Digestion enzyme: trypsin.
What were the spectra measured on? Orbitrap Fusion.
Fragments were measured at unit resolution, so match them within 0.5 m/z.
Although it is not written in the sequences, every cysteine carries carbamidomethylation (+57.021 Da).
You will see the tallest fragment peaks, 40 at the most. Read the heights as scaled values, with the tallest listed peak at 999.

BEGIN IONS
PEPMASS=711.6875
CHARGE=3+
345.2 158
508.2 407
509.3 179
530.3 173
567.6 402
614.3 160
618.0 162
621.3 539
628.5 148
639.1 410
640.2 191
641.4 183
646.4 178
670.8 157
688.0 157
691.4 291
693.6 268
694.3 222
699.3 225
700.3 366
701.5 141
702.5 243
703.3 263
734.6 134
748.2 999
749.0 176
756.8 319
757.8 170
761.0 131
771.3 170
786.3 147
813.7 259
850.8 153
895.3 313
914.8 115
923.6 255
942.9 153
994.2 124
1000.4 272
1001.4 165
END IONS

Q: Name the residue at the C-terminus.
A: Arginine, i.e. R.

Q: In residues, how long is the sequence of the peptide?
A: 18 residues in total.

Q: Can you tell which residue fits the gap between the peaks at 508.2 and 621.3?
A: The separation is 113.1, consistent with leucine or isoleucine (L/I) at residue mass 113.1.

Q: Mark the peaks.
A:
345.2,y3
508.2,y4
621.3,y5
734.6,y6
567.6,y10++
618.0,y11++
699.3,y12++
748.2,y13++
639.1,b5
1000.4,b8
700.3,b12++
756.8,b13++
813.7,b14++
895.3,b15++
923.6,b16++
509.3,y4 M+1
640.2,b5 M+1

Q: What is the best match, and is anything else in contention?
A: MGTYWPYTPSSQLLYGLR
Estimated confidence: almost certain, 99%